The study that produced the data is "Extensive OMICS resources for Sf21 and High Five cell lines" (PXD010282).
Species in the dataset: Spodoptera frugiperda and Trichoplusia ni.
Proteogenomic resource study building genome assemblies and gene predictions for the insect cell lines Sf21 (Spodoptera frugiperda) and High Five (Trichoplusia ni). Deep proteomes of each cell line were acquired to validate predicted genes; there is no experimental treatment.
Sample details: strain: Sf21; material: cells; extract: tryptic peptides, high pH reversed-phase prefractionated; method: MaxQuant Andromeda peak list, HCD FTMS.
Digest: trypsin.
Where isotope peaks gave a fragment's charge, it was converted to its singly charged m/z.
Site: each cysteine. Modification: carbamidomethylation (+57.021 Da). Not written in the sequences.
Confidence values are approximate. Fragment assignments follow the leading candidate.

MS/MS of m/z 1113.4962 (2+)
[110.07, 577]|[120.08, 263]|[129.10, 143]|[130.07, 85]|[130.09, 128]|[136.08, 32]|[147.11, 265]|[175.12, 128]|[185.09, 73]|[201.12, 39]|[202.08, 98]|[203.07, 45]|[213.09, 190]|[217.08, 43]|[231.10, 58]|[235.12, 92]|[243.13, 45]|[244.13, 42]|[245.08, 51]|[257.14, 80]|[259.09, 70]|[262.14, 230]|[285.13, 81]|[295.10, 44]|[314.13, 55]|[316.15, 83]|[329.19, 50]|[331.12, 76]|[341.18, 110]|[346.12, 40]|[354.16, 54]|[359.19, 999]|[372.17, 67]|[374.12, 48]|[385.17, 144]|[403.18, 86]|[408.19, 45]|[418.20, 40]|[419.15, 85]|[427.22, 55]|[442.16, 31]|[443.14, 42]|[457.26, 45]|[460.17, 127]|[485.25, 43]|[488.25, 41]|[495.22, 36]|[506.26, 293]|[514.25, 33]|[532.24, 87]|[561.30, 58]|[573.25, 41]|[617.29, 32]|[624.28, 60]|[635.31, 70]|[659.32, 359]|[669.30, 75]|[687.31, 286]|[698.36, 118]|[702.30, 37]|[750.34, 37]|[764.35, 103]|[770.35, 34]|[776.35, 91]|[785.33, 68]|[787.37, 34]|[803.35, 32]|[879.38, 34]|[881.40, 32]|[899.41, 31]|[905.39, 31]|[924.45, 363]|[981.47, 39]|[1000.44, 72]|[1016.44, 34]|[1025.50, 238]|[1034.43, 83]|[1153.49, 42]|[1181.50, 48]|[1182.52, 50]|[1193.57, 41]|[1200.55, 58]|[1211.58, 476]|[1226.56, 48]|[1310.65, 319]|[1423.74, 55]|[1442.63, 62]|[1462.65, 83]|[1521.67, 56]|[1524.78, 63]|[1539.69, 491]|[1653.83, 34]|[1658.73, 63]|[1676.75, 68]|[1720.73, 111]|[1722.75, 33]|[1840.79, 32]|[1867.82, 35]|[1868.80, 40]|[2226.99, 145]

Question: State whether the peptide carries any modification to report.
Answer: Negative.

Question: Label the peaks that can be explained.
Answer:
ion	m/z
y3	359.19
immonium H	110.07
y13	1539.69
a6	659.32
y4	506.26
b6	687.31
y1	147.11
immonium F	120.08
y2	262.14
int(PD)	213.09
b4-H2O	385.17
y1-H2O	129.10
y1-NH3	130.09
b15	1720.73
y3-H2O	341.18
y6	764.35
int(HP)	235.12
b5-H2O	532.24
b4	403.18
b13	1462.65
b3	316.15
int(FH)	285.13
int(FH-CO)	257.14
b6-H2O	669.30
int(PS)	185.09
b9	1000.44
y5	635.31
int(EE)	259.09
y14	1676.75
int(SFH)	372.17
y14-H2O	1658.73
y12	1442.63
int(EE-CO)	231.10
b11	1200.55
y13-H2O	1521.67
int(PSEL)	427.22
int(PSE)	314.13
int(DE)	245.08
int(DEE)	374.12
y10	1226.56
int(EL)	243.13
b2	203.07
int(LSFH)	485.25
int(SE)	217.08
y2-H2O	244.13
y4-H2O	488.25
int(LS)	201.12
y7	879.38
y13²⁺	770.35
int(PSELS)	514.25
y5-H2O	617.29

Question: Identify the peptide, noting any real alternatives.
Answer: SDLSFHPSELSFDEEFPDK
Certainty: 99%
Alternatives: nothing close

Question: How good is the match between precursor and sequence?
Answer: theoretical_mz=1113.4973; error=-1.0 ppm.